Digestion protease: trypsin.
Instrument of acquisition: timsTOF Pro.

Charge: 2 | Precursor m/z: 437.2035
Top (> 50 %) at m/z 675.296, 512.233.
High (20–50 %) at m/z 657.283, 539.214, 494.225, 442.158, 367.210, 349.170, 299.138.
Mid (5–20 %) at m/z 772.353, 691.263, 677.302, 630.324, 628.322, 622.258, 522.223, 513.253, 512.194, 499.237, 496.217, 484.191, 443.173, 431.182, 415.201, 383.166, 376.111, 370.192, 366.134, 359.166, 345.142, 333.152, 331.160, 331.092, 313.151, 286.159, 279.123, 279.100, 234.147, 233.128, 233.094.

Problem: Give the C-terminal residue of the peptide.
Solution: K, lysine.

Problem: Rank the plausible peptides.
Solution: TPYYDSK (almost certain)

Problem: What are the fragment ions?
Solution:
mz,ion
234.147,y2
331.160,y3-H2O
349.170,y3
442.158,int(YYD)
494.225,y4-H2O
512.233,y4
539.214,int(PYYD)
622.258,b5-H2O
657.283,y5-H2O
675.296,y5
772.353,y6

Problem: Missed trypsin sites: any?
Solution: No missed cleavages.

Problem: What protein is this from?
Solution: Alpha-2-macroglobulin-like (LOC116038988, A0A8C9XM70, Sander lucioperca), residues 437 to 443 (other genes whose proteins hold it: 10).